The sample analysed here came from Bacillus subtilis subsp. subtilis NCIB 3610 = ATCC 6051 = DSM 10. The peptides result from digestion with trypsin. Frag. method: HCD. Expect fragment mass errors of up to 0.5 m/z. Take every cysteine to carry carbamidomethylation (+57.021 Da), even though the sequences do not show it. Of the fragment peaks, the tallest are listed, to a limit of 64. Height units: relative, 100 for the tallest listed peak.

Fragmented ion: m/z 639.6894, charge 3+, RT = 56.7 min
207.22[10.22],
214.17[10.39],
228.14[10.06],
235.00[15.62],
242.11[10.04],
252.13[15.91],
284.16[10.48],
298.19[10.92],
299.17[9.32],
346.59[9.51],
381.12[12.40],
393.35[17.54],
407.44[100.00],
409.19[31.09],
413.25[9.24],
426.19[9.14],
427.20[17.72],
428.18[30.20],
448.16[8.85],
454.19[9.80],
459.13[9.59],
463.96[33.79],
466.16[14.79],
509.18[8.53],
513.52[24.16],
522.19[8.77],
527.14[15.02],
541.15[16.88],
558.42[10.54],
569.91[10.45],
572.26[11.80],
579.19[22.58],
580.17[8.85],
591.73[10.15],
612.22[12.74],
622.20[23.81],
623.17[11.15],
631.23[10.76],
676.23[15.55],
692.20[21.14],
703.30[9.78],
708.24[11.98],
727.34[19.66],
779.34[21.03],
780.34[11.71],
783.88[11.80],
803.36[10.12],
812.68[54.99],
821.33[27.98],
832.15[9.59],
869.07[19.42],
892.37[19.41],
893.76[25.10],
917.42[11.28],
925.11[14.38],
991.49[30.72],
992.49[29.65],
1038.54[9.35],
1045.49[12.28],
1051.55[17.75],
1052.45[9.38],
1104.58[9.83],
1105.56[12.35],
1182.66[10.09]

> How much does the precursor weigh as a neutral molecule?
The neutral mass is 1916.046 Da, from (m/z − 1.00728) × 3.

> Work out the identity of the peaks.
b2-NH3 (235.00), b2 (252.13), b7^2+ (407.44), b4-H2O (448.16), b8^2+ (463.96), b4 (466.16), y4 (522.19), b10^2+ (569.91), b5 (579.19), b5 M+1 (580.17), b6 (676.23), y5 (708.24), y6 (779.34), y6 M+1 (780.34), y13^2+ (783.88), y7 (892.37), y8 (991.49), y9 (1104.58)

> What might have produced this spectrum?
HNVDIPHIVLAWYLAR
Confidence in the match: 0.99
Could also be: n/a

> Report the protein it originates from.
Aldo-keto reductase IolS (iolS, P46336), residues 255 to 270.

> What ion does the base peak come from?
The signal at m/z 407.44 is annotated b7^2+: the first 7 residues (HNVDIPH), charge 2+.

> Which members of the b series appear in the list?
b2, b4, b5, b6, b7, b8 and b10.

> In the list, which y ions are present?
y4, y5, y6, y7, y8, y9 and y13.